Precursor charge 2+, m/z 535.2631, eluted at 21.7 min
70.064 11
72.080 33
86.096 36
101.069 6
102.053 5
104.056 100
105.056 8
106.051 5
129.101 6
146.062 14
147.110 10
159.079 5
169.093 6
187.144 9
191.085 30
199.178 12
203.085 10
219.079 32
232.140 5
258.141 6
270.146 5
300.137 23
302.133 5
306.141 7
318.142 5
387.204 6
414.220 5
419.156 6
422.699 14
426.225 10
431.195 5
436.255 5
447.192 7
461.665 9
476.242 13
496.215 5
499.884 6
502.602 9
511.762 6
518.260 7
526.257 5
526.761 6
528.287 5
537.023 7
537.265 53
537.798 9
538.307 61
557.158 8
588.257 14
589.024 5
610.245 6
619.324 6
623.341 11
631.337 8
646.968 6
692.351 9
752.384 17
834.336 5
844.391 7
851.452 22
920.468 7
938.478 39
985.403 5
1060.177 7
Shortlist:
1. MSVEFEVTK - very strong, 99%
Modifications: none; Calculated mass: 1068.5161 Da; Matched intensity: 30%; Cleavages seen: 4 of 8; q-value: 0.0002
Ions assigned: y5 = 623.341; y6 = 752.384; y7 = 851.452; y7 2+ = 426.225; y8 = 938.478; b2 = 219.079; b4 = 447.192; y1-H2O = 129.101; y8-H2O = 920.468; b3-H2O = 300.137; a2 = 191.085; precursor-H2O 2+ = 526.257; immonium V = 72.080; precursor-H2O 2+ isotope = 526.761

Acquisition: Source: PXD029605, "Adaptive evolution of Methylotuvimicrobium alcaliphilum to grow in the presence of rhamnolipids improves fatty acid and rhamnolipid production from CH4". The biological source of the sample is Methylotuvimicrobium alcaliphilum 20Z. Sample conditions: material: cells; medium: Pi medium with methane. The proteins were cleaved with trypsin. The instrument was 6550 iFunnel Q-TOF LC/MS.